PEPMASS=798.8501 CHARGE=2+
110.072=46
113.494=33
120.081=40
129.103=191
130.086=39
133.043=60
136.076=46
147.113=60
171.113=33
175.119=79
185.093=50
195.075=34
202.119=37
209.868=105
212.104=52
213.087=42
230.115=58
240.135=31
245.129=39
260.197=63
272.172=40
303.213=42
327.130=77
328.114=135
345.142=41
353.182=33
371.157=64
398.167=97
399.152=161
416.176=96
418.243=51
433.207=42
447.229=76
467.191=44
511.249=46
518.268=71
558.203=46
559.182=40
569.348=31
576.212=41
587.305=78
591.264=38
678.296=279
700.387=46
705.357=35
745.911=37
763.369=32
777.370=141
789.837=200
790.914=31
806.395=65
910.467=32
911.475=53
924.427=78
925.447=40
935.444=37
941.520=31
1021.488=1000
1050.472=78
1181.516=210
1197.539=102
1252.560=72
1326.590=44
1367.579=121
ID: QTDAC[Carbamidomethyl]PFVC[Carbamidomethyl]AGASGR
Estimated confidence: confident, 99%
Next best: nothing close
Formula: C64H101N21O23S2; Error: +2.2 ppm; Backbone bonds with an ion: 10 of 14; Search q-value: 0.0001; Neutral mass: 1595.686 Da; Residues the ladder does not order: Q1-T2, G11-G14
Identified fragments: 120.081: F immonium | 133.043: C(cam) immonium | 175.119: y1 | 202.119: a2 | 212.104: b2-H2O | 213.087: b2-NH3 | 230.115: b2 | 245.129: PF internal | 327.130: b3-H2O | 328.114: b3-NH3 | 345.142: b3 | 398.167: b4-H2O | 399.152: b4-NH3 | 416.176: b4 | 447.229: y5 | 511.249: y10++ | 518.268: y6 | 558.203: b5-H2O | 559.182: b5-NH3 | 576.212: b5 | 591.264: y11++ | 678.296: y7 | 777.370: y8 | 789.837: precursor-H2O++ | 924.427: y9 | 1021.488: y10 | 1181.516: y11 | 1252.560: y12 | 1367.579: y13

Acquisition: Sample species: Toxoplasma gondii GT1. Tachyzoite lysates immunoprecipitated with anti-HA (Protein A beads); inputs urea/trypsin digested, IPs digested with iST kit (Trypsin/LysC); nanoLC C18 90 min gradient on Q Exactive HF, DDA top20 HCD. Sample conditions: material: tachyzoites. The peptides result from digestion with trypsin.